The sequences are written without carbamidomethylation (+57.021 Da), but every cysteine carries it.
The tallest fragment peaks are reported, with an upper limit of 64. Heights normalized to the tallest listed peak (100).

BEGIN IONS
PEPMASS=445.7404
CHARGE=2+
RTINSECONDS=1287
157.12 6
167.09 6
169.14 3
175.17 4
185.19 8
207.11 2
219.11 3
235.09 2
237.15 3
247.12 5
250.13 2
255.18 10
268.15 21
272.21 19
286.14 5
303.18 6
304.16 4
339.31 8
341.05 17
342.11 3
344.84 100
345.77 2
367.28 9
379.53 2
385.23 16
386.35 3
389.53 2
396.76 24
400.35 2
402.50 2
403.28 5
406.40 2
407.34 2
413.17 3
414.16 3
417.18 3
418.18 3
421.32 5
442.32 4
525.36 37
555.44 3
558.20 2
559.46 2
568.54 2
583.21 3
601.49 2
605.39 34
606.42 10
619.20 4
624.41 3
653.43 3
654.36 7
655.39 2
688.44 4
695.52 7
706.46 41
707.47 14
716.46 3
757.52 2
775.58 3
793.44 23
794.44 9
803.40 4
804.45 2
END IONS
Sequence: PSTYGIPR (firm)
Formula: C40H63N11O12 | Monoisotopic mass: 889.4658 Da | Precursor mass error: +0.5 ppm | Explained intensity: 61% | Protein: General transcription factor II-I (GTF2I, P78347) | Order not fixed by the main ion series: none
Matched peaks: 167.09 b2-H2O, 175.17 y1, 185.19 b2, 255.18 y2-NH3, 268.15 b3-H2O, 272.21 y2, 286.14 b3, 344.84 y6-H2O^2, 367.28 y3-H2O, 385.23 y3, 386.35 y3 isotope, 442.32 y4, 605.39 y5, 606.42 y5 isotope, 706.46 y6, 707.47 y6 isotope, 716.46 b7, 793.44 y7, 794.44 y7 isotope

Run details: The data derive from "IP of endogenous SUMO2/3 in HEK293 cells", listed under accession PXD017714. The sample was obtained from Homo sapiens. The study identifies endogenously SUMO2/3-modified proteins in HEK293 cells with tetracycline-induced BirA*-glucocorticoid receptor expression. Cells were treated with dexamethasone or ethanol vehicle, combined with heat shock (43 °C) or normal temperature (37 °C), in two biological replicates, and a normal IgG immunoprecipitation served as control. Recorded for this sample: strain: HEK293 Flp-In T-REx; material: cells; genotype: tetracycline-inducible BirA*-glucocorticoid receptor (wild type GR); treatment: vehicle (ethanol); time: 2 h; temperature: heat shock 43 °C; extract: SUMO2/3 immunoprecipitation. Cleavage enzyme: trypsin. MS2 spectra: CID, acquired on LTQ Orbitrap Elite. Fragment m/z values are accurate only to about 0.5.